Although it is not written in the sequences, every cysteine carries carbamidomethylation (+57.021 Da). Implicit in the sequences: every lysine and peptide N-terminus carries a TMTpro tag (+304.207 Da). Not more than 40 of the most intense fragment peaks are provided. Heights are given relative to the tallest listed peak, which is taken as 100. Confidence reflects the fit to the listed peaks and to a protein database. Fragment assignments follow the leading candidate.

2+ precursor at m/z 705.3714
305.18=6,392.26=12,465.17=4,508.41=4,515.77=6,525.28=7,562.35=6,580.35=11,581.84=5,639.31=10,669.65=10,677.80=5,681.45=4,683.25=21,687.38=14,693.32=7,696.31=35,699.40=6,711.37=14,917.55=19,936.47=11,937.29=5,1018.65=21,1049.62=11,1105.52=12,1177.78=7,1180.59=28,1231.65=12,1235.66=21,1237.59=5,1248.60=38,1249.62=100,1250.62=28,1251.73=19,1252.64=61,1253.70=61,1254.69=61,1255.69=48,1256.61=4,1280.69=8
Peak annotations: [(696.31, "precursor-H2O²⁺"), (1018.65, "y9"), (683.25, "a4"), (1235.66, "b9"), (917.55, "y8"), (711.37, "b4"), (392.26, "b1"), (580.35, "b3"), (936.47, "b6"), (1049.62, "b7"), (693.32, "b4-H2O"), (699.40, "y6"), (562.35, "b3-H2O"), (937.29, "b6 iso1"), (681.45, "y6-H2O")]
Match: STSMPQLGER (99%)
Formula: C52[13C]7H101N15[15N]2O20S
Calculated monoisotopic mass: 1408.7305 Da
Error: -1.6 ppm
Matched intensity: 27%
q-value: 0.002
Observed mass: 1408.728 Da

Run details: Organism of origin: Homo sapiens. Cleaved with trypsin. Fragmentation: CID; instrument: Orbitrap Eclipse. Fragments were measured at unit resolution, so match them within 0.5 m/z.